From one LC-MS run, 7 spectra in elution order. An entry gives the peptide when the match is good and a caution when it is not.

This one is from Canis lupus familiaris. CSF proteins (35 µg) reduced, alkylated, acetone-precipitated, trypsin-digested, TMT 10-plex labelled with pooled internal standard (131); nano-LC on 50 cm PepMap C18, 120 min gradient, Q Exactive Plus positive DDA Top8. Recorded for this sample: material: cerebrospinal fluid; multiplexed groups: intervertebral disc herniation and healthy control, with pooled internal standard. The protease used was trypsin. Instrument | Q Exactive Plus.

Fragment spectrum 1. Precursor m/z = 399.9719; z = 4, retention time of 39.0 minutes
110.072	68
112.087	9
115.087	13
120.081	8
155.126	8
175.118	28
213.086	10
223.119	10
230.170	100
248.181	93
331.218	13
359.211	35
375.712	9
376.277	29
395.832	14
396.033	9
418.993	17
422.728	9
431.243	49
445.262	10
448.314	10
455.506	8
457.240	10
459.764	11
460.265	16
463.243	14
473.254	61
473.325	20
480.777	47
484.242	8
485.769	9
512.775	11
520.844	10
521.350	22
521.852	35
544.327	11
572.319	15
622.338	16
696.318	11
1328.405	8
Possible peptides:
  [+229.1629]-ENVVM[+15.9949]RPNHVR as its M+1 isotope, probability 0.99
Chemical formula: C64[13C]4H115N22[15N]O19S
Organism: Canis lupus
Matched peaks:
mz,ion
230.170,tag ion
110.072,imm. H
473.254,b2
431.243,y7-CH4SO(2+)
480.777,y8-CH4SO(2+)
359.211,b1
175.118,y1
622.338,y5
572.319,b3
463.243,y7(2+)
331.218,a1
544.327,a3
512.775,y8(2+)
445.262,a2
112.087,imm. R-NH3

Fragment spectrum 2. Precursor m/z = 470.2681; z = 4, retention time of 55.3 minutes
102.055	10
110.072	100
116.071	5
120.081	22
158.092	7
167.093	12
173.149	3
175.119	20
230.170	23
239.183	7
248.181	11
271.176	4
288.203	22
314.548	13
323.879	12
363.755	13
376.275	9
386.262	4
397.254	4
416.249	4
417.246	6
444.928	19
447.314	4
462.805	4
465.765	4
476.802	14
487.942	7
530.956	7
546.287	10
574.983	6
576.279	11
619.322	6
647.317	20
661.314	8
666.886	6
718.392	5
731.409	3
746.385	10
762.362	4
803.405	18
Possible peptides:
  [+229.1629]-RK[+229.1629]PEFTDEELR, probability 0.75
Matched peaks:
mz,ion
230.170,tag ion
288.203,y2
120.081,imm. F
175.119,y1
444.928,b7(3+)
476.802,b4-NH3(2+)
363.755,b2-NH3(2+)
323.879,b4(3+)
546.287,y4
102.055,imm. E
661.314,y5
530.956,b9(3+)
158.092,y1-NH3
487.942,b8(3+)
666.886,b7(2+)
417.246,y3
762.362,y6
465.765,parent-H2O(4+)
271.176,y2-NH3
731.409,b8(2+)

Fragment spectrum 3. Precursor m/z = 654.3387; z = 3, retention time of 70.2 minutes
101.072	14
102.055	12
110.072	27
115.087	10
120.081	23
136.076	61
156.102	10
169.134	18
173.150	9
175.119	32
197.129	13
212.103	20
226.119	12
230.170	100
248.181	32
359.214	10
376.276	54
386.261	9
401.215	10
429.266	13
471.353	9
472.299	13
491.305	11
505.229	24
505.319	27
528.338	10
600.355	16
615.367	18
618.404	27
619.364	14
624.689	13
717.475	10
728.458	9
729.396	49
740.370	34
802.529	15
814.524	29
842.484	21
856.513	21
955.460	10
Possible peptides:
  [+229.1629]-ELQELYTNPQNPER as its M+1 isotope, probability 0.99
Chemical formula: C82[13C]4H135N22[15N]O29
Matched peaks:
mz,ion
230.170,tag ion
136.076,imm. Y
729.396,b4
740.370,y6
175.119,y1
842.484,b5
600.355,b3
101.072,imm. Q
472.299,b2
102.055,imm. E
359.214,b1
401.215,y3
955.460,y8

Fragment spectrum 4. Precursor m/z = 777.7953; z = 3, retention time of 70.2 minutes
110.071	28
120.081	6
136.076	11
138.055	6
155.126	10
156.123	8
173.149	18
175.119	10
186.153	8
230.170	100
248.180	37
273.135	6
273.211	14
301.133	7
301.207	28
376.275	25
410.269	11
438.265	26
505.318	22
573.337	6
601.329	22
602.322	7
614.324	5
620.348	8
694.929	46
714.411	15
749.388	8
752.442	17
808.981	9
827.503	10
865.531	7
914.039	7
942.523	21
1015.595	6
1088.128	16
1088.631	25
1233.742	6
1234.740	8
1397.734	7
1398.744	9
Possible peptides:
  [+229.1629]-AHYILN[+0.9840]GQILK[+229.1629]DEK[+229.1629] as its M+1 isotope, probability 0.90
Chemical formula: C98[13C]12H179N22[15N]3O29
Matched peaks:
mz,ion
230.170,tag ion
694.929,y8(2+)
301.207,b1
110.071,imm. H
438.265,b2
376.275,y1
505.318,y2
601.329,b3
942.523,b6
752.442,y9(2+)
714.411,b4
273.211,a1
136.076,imm. Y
410.269,a2
827.503,b5
808.981,y10(2+)
620.348,y3
865.531,y11(2+)
1015.595,y13(2+)
573.337,a3

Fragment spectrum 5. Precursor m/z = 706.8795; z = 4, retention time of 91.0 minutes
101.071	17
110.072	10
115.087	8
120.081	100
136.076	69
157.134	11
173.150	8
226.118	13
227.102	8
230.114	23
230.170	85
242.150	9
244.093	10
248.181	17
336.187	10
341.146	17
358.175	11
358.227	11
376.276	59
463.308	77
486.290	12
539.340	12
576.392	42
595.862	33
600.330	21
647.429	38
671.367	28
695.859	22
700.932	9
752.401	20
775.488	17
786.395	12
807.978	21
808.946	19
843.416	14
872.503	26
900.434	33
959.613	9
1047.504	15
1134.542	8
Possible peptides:
  [+229.1629]-QQNAN[+0.9840]GGFSSTQDTVVALQALSK[+229.1629] as its M+1 isotope, probability 0.90
Chemical formula: C115[13C]8H201N31[15N]2O42
Matched peaks:
mz,ion
120.081,imm. F
230.170,tag ion
463.308,y2
376.276,y1
576.392,y3
647.429,y4
900.434,b7
671.367,b4
230.114,internal TQ
600.330,b3
775.488,y5
101.071,imm. Q
1047.504,b8
843.416,b6
486.290,b2
786.395,b5
358.227,b1
244.093,internal QD
242.150,internal LQ
959.613,y7
1134.542,b9

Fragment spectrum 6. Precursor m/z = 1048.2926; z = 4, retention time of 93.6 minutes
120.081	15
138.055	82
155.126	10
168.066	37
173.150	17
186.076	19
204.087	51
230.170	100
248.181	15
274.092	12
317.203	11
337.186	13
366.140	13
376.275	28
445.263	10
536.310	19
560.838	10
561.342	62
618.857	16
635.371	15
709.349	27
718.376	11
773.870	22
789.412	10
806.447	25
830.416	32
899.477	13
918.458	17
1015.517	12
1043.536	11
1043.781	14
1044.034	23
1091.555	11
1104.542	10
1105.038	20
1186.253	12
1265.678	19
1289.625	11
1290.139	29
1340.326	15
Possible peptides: not identified

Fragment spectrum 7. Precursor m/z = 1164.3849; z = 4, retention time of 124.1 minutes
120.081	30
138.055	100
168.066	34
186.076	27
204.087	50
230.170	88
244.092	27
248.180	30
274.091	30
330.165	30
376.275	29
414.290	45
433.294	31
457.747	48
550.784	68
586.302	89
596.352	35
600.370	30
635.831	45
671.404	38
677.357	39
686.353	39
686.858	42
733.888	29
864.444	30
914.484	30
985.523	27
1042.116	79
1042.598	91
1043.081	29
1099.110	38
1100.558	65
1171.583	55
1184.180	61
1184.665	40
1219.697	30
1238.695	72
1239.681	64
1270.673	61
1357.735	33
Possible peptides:
  [+229.1629]-AIWANEADAVTLDAGLVFEAGLNPYNLK[+229.1629]PVVAEFYGK[+229.1629] as its M+1 isotope, probability 0.85
Chemical formula: C209[13C]12H337N46[15N]3O60
Matched peaks:
mz,ion
230.170,tag ion
1042.116,y14(2+)
1238.695,y9
1100.558,b8
1270.673,b10
1184.180,y17(2+)
1171.583,b9
414.290,b2
671.404,b4
1099.110,y15(2+)
596.352,y3
1357.735,y20(2+)
433.294,y2
600.370,b3
914.484,b6
120.081,imm. F
330.165,internal TLD
1219.697,y18(2+)
376.275,y1
985.523,b7
244.092,internal NE